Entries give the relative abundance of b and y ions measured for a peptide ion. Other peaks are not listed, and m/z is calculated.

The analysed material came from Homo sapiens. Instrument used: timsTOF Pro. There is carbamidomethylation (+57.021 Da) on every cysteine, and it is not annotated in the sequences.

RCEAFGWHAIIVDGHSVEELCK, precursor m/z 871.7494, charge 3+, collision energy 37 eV
mass=307.143, intensity=31.4, label=y2
mass=420.228, intensity=17.6, label=y3
mass=501.240, intensity=35.6, label=y8++
mass=517.219, intensity=14.4, label=b4
mass=522.727, intensity=73.4, label=b8++
mass=529.750, intensity=28.7, label=y9++
mass=549.270, intensity=21.8, label=y4
mass=558.246, intensity=100.0, label=b9++
mass=587.264, intensity=29.8, label=y10++
mass=614.788, intensity=60.1, label=b10++
mass=664.287, intensity=14.4, label=b5
mass=671.330, intensity=56.9, label=b11++
mass=678.313, intensity=23.4, label=y5
mass=720.864, intensity=28.2, label=b12++
mass=721.309, intensity=5.9, label=b6
mass=749.882, intensity=33.5, label=y13++
mass=777.381, intensity=18.6, label=y6
mass=778.377, intensity=45.2, label=b13++
mass=785.401, intensity=35.6, label=y14++
mass=864.413, intensity=23.9, label=y7
mass=875.418, intensity=30.3, label=b15++
mass=907.388, intensity=19.7, label=b7
mass=918.934, intensity=22.3, label=b16++
mass=968.468, intensity=58.5, label=b17++
mass=1001.472, intensity=5.3, label=y8
mass=1032.989, intensity=26.6, label=b18++
mass=1044.447, intensity=13.3, label=b8
mass=1058.494, intensity=38.3, label=y9
mass=1084.533, intensity=5.9, label=y19++
mass=1097.510, intensity=33.0, label=b19++
mass=1154.052, intensity=36.2, label=b20++
mass=1173.521, intensity=34.0, label=y10
mass=1234.068, intensity=27.7, label=b21++
mass=1272.589, intensity=14.4, label=y11

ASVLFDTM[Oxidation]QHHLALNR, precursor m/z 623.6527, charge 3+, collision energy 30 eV
mass=258.145, intensity=18.6, label=b3
mass=289.162, intensity=20.1, label=y2
mass=362.217, intensity=8.6, label=y6++
mass=371.229, intensity=10.6, label=b4
mass=402.246, intensity=17.8, label=y3
mass=430.746, intensity=13.9, label=y7++
mass=473.283, intensity=40.0, label=y4
mass=494.775, intensity=5.0, label=y8++
mass=518.297, intensity=2.7, label=b5
mass=568.293, intensity=22.6, label=y9++
mass=586.367, intensity=46.7, label=y5
mass=618.817, intensity=48.6, label=y10++
mass=633.324, intensity=0.9, label=b6
mass=642.296, intensity=2.3, label=b11++
mass=676.330, intensity=56.1, label=y11++
mass=723.426, intensity=42.0, label=y6
mass=734.356, intensity=3.6, label=b13++
mass=734.372, intensity=4.9, label=b7
mass=749.865, intensity=100.0, label=y12++
mass=806.407, intensity=47.7, label=y13++
mass=847.920, intensity=6.5, label=b15++
mass=855.941, intensity=14.7, label=y14++
mass=860.485, intensity=21.5, label=y7
mass=899.457, intensity=5.0, label=y15++
mass=988.544, intensity=13.2, label=y8
mass=1009.466, intensity=1.0, label=b9
mass=1135.579, intensity=4.3, label=y9
mass=1236.627, intensity=0.9, label=y10
mass=1351.654, intensity=2.2, label=y11

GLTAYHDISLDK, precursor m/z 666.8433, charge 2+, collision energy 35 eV
mass=262.140, intensity=49.6, label=y2
mass=272.160, intensity=100.0, label=b3
mass=343.198, intensity=31.6, label=b4
mass=462.256, intensity=8.3, label=y4
mass=575.340, intensity=39.1, label=y5
mass=643.320, intensity=31.6, label=b6
mass=690.367, intensity=18.0, label=y6
mass=758.347, intensity=7.5, label=b7
mass=827.426, intensity=60.2, label=y7
mass=871.431, intensity=47.4, label=b8
mass=958.463, intensity=28.6, label=b9
mass=990.489, intensity=18.8, label=y8
mass=1061.526, intensity=18.0, label=y9
mass=1071.547, intensity=9.0, label=b10
mass=1162.574, intensity=20.3, label=y10

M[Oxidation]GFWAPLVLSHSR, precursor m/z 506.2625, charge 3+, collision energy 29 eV
mass=352.133, intensity=36.5, label=b3
mass=399.210, intensity=99.0, label=y3
mass=406.243, intensity=81.2, label=y7++
mass=486.242, intensity=100.0, label=y4
mass=490.288, intensity=69.8, label=y9++
mass=599.326, intensity=24.0, label=y5
mass=609.249, intensity=67.7, label=b5
mass=698.394, intensity=71.9, label=y6
mass=706.302, intensity=79.2, label=b6
mass=811.478, intensity=40.6, label=y7
mass=819.386, intensity=22.9, label=b7
mass=908.531, intensity=52.1, label=y8
mass=979.568, intensity=29.2, label=y9

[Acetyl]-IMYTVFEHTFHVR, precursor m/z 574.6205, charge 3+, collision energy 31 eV
mass=274.187, intensity=32.5, label=y2
mass=287.142, intensity=93.3, label=b2
mass=330.185, intensity=42.6, label=y5++
mass=398.714, intensity=47.4, label=y6++
mass=411.246, intensity=41.6, label=y3
mass=450.206, intensity=23.4, label=b3
mass=536.770, intensity=59.3, label=y8++
mass=551.253, intensity=27.8, label=b4
mass=558.315, intensity=66.0, label=y4
mass=586.304, intensity=46.4, label=y9++
mass=636.828, intensity=100.0, label=y10++
mass=650.322, intensity=12.0, label=b5
mass=659.362, intensity=94.7, label=y5
mass=718.359, intensity=42.1, label=y11++
mass=783.880, intensity=47.4, label=y12++
mass=796.421, intensity=45.9, label=y6
mass=925.464, intensity=31.1, label=y7
mass=926.433, intensity=19.1, label=b7
mass=1072.532, intensity=40.7, label=y8
mass=1171.601, intensity=21.5, label=y9
mass=1272.648, intensity=25.8, label=y10
mass=1435.712, intensity=12.4, label=y11

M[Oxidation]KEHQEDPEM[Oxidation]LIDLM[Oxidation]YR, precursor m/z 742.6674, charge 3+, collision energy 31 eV
mass=276.138, intensity=93.4, label=b2
mass=338.182, intensity=72.7, label=y2
mass=400.174, intensity=75.2, label=b6++
mass=457.687, intensity=58.7, label=b7++
mass=485.218, intensity=74.4, label=y3
mass=506.214, intensity=54.5, label=b8++
mass=542.239, intensity=49.6, label=b4
mass=543.770, intensity=40.5, label=y8++
mass=570.735, intensity=50.4, label=b9++
mass=598.302, intensity=40.5, label=y4
mass=644.253, intensity=52.9, label=b10++
mass=656.817, intensity=39.7, label=y10++
mass=670.298, intensity=30.6, label=b5
mass=700.795, intensity=33.9, label=b11++
mass=713.329, intensity=100.0, label=y5
mass=714.331, intensity=26.4, label=y11++
mass=757.337, intensity=52.9, label=b12++
mass=814.850, intensity=40.5, label=b13++
mass=826.413, intensity=46.3, label=y6
mass=914.367, intensity=17.4, label=b7
mass=939.497, intensity=36.4, label=y7
mass=1011.420, intensity=64.5, label=b8
mass=1086.532, intensity=34.7, label=y8

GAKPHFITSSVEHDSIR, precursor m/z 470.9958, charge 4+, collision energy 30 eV
mass=246.140, intensity=20.5, label=b5++
mass=288.203, intensity=23.0, label=y2
mass=314.164, intensity=48.8, label=y5++
mass=354.214, intensity=21.6, label=b4
mass=375.235, intensity=100.0, label=y3
mass=426.740, intensity=34.3, label=b8++
mass=428.220, intensity=8.5, label=y7++
mass=470.256, intensity=18.0, label=b9++
mass=471.736, intensity=23.7, label=y8++
mass=490.262, intensity=57.6, label=y4
mass=491.272, intensity=38.5, label=b5
mass=515.252, intensity=26.1, label=y9++
mass=565.775, intensity=48.8, label=y10++
mass=622.318, intensity=56.2, label=y11++
mass=627.321, intensity=84.5, label=y5
mass=638.341, intensity=14.8, label=b6
mass=696.357, intensity=26.1, label=b13++
mass=751.425, intensity=14.1, label=b7
mass=756.363, intensity=38.2, label=y6
mass=852.473, intensity=19.1, label=b8
mass=855.432, intensity=13.4, label=y7
mass=942.464, intensity=36.0, label=y8
mass=1029.496, intensity=8.1, label=y9
mass=1125.605, intensity=3.5, label=b11
mass=1130.544, intensity=12.7, label=y10
mass=1243.628, intensity=9.2, label=y11

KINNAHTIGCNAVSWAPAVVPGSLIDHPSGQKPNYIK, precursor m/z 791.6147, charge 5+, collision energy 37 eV
mass=242.186, intensity=33.0, label=b2
mass=356.229, intensity=36.8, label=b3
mass=423.260, intensity=32.1, label=y3
mass=475.264, intensity=31.1, label=b9++
mass=537.303, intensity=5.3, label=y4
mass=541.309, intensity=42.1, label=b5
mass=555.280, intensity=34.0, label=b10++
mass=566.311, intensity=33.0, label=y10++
mass=612.301, intensity=32.5, label=b11++
mass=634.356, intensity=15.8, label=y5
mass=634.841, intensity=35.4, label=y11++
mass=647.820, intensity=76.6, label=b12++
mass=678.368, intensity=28.7, label=b6
mass=692.354, intensity=71.3, label=y12++
mass=697.354, intensity=42.6, label=b13++
mass=740.870, intensity=65.5, label=b14++
mass=748.896, intensity=35.9, label=y13++
mass=762.451, intensity=18.7, label=y6
mass=779.416, intensity=22.0, label=b7
mass=833.910, intensity=28.7, label=b15++
mass=869.428, intensity=76.6, label=b16++
mass=877.465, intensity=19.1, label=y16++
mass=892.500, intensity=21.5, label=b8
mass=925.992, intensity=100.0, label=y17++
mass=947.531, intensity=5.7, label=y8
mass=949.521, intensity=18.7, label=b9
mass=953.473, intensity=47.9, label=b18++
mass=975.526, intensity=67.5, label=y18++
mass=1003.007, intensity=18.2, label=b19++
mass=1034.563, intensity=28.7, label=y9
mass=1060.579, intensity=22.0, label=y20++
mass=1109.105, intensity=33.5, label=y21++
mass=1131.616, intensity=14.4, label=y10
mass=1144.624, intensity=10.0, label=y22++
mass=1268.675, intensity=12.0, label=y11

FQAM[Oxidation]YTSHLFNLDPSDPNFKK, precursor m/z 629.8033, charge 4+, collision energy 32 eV
mass=275.208, intensity=27.1, label=y2
mass=276.134, intensity=23.6, label=b2
mass=317.190, intensity=35.3, label=y5++
mass=347.171, intensity=46.1, label=b3
mass=422.276, intensity=29.5, label=y3
mass=466.745, intensity=34.9, label=y8++
mass=491.708, intensity=35.7, label=b8++
mass=494.207, intensity=11.6, label=b4
mass=524.259, intensity=26.4, label=y9++
mass=536.319, intensity=15.5, label=y4
mass=548.250, intensity=20.5, label=b9++
mass=621.784, intensity=26.0, label=b10++
mass=633.372, intensity=100.0, label=y5
mass=657.270, intensity=24.8, label=b5
mass=678.806, intensity=27.1, label=b11++
mass=735.348, intensity=28.3, label=b12++
mass=748.399, intensity=24.0, label=y6
mass=792.861, intensity=32.2, label=b13++
mass=835.431, intensity=31.4, label=y7
mass=836.428, intensity=15.5, label=y14++
mass=932.484, intensity=20.9, label=y8
mass=1047.510, intensity=14.0, label=y9
mass=1095.493, intensity=10.1, label=b9

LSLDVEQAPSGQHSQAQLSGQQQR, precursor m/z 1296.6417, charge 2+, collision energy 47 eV
mass=431.236, intensity=76.7, label=y3
mass=559.295, intensity=49.3, label=y4
mass=616.316, intensity=95.9, label=y5
mass=703.348, intensity=100.0, label=y6
mass=816.432, intensity=37.0, label=y7
mass=856.441, intensity=13.7, label=b8
mass=1367.677, intensity=86.3, label=y12

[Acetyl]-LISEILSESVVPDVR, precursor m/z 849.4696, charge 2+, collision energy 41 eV
mass=269.186, intensity=32.4, label=b2
mass=274.187, intensity=31.8, label=y2
mass=356.218, intensity=12.2, label=b3
mass=485.261, intensity=100.0, label=b4
mass=486.267, intensity=39.7, label=y4
mass=585.336, intensity=44.4, label=y5
mass=598.345, intensity=60.3, label=b5
mass=684.404, intensity=26.1, label=y6
mass=711.429, intensity=43.7, label=b6
mass=771.436, intensity=21.5, label=y7
mass=798.461, intensity=10.6, label=b7
mass=900.479, intensity=21.5, label=y8
mass=987.511, intensity=31.4, label=y9
mass=1014.535, intensity=7.0, label=b9
mass=1100.595, intensity=30.8, label=y10
mass=1213.679, intensity=7.6, label=y11
mass=1429.753, intensity=10.6, label=y13

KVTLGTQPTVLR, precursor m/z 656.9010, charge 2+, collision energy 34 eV
mass=288.203, intensity=27.2, label=y2
mass=329.218, intensity=32.8, label=b3
mass=387.271, intensity=23.9, label=y3
mass=442.302, intensity=54.4, label=b4
mass=488.319, intensity=36.1, label=y4
mass=499.324, intensity=20.6, label=b5
mass=585.372, intensity=70.0, label=y5
mass=713.430, intensity=27.2, label=y6
mass=728.430, intensity=43.9, label=b7
mass=814.478, intensity=15.6, label=y7
mass=871.500, intensity=100.0, label=y8
mass=984.584, intensity=26.7, label=y9
mass=1085.631, intensity=43.3, label=y10
mass=1184.700, intensity=14.4, label=y11